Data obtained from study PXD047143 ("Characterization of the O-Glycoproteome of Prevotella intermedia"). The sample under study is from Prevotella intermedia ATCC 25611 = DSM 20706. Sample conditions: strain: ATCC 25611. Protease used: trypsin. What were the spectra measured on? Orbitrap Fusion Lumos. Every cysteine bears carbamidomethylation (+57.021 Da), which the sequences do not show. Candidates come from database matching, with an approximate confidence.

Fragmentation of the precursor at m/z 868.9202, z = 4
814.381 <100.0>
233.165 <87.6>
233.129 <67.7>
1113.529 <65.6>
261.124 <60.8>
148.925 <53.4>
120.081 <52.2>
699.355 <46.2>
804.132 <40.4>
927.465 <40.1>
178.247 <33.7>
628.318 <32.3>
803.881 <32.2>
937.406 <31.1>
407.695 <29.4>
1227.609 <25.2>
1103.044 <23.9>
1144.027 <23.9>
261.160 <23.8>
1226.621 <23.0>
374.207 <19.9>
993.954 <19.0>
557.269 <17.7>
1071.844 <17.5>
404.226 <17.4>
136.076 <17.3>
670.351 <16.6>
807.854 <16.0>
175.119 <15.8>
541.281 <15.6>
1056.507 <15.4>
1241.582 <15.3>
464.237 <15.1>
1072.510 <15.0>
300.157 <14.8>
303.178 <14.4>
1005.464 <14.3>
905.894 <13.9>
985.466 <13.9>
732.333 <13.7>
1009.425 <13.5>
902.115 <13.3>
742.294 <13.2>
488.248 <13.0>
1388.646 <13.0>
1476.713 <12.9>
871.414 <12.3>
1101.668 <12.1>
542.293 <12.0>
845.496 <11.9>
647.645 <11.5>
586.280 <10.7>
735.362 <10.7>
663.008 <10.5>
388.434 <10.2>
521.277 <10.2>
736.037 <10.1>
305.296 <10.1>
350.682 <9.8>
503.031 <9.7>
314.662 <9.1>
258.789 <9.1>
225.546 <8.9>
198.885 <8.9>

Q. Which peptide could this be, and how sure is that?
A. FLPYINNEYDFRDM[Oxidation]LGELLGELN[Deamidated]ASHTGAR [99%]

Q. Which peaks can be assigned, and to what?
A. 175.119 y1; 303.178 y3; 404.226 y4; 541.281 y5; 628.318 y6; 314.662 y6++; 699.355 y7; 814.381 y8; 407.695 y8++; 927.465 y9; 464.237 y9++; 1056.507 y10; 1113.529 y11; 557.269 y11++; 1226.621 y12; 670.351 y13++; 735.362 y20+++; 1241.582 y22++; 803.881 y28++++; 261.160 b2; 521.277 b4; 993.954 b16-H2O++; 233.165 a2; 233.129 internal PY-CO; 261.124 internal PY; 300.157 internal LGE; 374.207 internal LPY; 488.248 internal PYIN; 120.081 Imm-F; 136.076 Imm-Y; 804.132 y28++++ 13C